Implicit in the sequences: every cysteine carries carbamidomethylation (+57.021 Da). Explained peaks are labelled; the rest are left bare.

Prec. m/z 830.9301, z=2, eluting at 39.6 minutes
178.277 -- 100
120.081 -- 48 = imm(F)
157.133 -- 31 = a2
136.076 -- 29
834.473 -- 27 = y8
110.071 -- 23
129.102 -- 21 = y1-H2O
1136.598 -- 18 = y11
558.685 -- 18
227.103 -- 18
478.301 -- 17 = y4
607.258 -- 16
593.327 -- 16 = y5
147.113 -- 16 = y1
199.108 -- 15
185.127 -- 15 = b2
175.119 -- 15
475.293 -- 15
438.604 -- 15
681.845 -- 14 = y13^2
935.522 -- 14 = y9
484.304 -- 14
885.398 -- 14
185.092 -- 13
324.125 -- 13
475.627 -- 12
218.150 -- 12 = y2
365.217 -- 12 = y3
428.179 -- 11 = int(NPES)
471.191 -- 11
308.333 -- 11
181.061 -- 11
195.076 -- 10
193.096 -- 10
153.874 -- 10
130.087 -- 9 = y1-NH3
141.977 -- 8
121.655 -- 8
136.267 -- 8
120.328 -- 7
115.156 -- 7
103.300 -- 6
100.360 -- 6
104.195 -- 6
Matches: {"ALNPESNTAGLDIFAK": 0.99}
Modifications: none
Formula: C73H117N19O25
Precursor mass error: -0.7 ppm
Intensity explained: 39%
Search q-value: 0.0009
Taxon: Homo sapiens
Precursor neutral mass: 1659.846 Da
Peptide ends: one end was not made by the enzyme

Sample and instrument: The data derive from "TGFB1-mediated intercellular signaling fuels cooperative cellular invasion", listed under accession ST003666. Source species: Homo sapiens. Recorded for this sample: material: conditioned medium; strain: follower subpopulation. Digest: trypsin. Recorded with HCD fragmentation (instrument: Thermo Orbitrap Fusion Lumos Tribrid).